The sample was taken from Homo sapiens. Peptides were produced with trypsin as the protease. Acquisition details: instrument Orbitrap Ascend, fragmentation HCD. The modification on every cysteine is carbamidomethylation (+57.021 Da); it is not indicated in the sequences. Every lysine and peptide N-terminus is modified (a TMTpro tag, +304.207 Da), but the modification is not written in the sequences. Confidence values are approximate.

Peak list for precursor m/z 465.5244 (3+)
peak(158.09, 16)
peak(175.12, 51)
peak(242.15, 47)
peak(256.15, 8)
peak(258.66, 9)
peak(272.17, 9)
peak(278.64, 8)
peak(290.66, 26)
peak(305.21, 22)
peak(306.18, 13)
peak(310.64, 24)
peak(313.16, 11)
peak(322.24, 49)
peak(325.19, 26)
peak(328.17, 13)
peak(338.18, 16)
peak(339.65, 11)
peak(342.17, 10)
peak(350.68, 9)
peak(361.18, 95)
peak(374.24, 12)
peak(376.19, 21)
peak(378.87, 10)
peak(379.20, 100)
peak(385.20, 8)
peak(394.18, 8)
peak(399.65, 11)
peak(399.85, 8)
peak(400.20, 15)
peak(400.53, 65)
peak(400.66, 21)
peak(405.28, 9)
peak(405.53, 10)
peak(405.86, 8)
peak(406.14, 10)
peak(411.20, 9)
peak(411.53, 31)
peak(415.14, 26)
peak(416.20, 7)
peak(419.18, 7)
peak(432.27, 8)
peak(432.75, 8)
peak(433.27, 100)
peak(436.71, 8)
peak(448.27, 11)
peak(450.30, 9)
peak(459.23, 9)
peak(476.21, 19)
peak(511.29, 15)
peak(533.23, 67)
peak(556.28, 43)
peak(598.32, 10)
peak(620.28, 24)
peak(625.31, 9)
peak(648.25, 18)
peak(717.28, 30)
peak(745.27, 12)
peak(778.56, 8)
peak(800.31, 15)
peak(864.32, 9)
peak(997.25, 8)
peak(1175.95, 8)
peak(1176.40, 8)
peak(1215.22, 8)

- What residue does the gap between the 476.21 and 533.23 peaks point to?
  The step is 57.02; glycine (G) has residue mass 57.02 and matches it.

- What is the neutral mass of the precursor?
  Applying (m/z − 1.00728) × 3 yields 1393.551 Da.

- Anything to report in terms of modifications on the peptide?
  Yes, it carries oxidation on M2 and phosphorylation on S3.

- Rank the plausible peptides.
  - QM[+15.9949]S[+79.9663]DGDGER: confident

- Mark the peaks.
  175.12: y(1), 361.18: y(3), 476.21: y(4), 533.23: y(5), 648.25: y(6), 433.27: b(1), 158.09: y(1)-NH3, 717.28: y(7)-H3PO4, 864.32: y(8)-H3PO4, 405.28: a(1), 305.21: intact tag

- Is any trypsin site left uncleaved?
  None present.

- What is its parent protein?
  Junctional cadherin 5-associated protein (JCAD, Q9P266), residues 198 to 206.